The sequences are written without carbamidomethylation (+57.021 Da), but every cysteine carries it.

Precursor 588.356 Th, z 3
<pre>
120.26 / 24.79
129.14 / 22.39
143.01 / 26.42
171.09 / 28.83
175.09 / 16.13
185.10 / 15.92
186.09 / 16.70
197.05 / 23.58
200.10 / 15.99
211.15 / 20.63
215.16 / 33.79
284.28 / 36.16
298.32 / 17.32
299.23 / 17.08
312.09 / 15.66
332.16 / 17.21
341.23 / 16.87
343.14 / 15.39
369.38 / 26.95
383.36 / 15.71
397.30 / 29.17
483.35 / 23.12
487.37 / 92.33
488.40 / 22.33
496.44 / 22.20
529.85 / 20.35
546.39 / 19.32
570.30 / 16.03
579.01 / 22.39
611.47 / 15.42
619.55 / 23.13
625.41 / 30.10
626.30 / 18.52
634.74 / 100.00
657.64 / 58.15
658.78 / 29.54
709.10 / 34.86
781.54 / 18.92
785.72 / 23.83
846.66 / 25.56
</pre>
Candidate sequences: {"VALIVPLSGQGAAVGAALR": "confident"}
Modifications: none
Elemental formula: C79H139N23O22
Share of listed intensity explained: 50%
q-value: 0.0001
Residues whose order the peaks leave open: V1-A2, P6-Q10, G11-A12, A13-V14, G15-L18
Fragment matches: 175.09: y1 +R | 487.37: y5 | 657.64: y7 +AV | 785.72: y9 +GA | 634.74: y14²⁺ | 171.09: b2 +VA | 284.28: b3 +L | 397.30: b4 +I | 496.44: b5 +V | 341.23: y3-H2O | 625.41: y14-H2O²⁺ | 369.38: a4 | 488.40: y5 13C | 658.78: y7 13C

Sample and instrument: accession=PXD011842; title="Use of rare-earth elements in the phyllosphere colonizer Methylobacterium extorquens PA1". Source organism: Methylorubrum extorquens PA1. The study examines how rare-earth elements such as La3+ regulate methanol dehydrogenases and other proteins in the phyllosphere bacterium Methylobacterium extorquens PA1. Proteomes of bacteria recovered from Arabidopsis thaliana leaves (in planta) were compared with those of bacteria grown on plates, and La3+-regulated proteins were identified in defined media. For digestion, trypsin was used. Spectra were recorded on Orbitrap Fusion using HCD fragmentation. Fragment masses are of low resolution, good to about 0.5 m/z.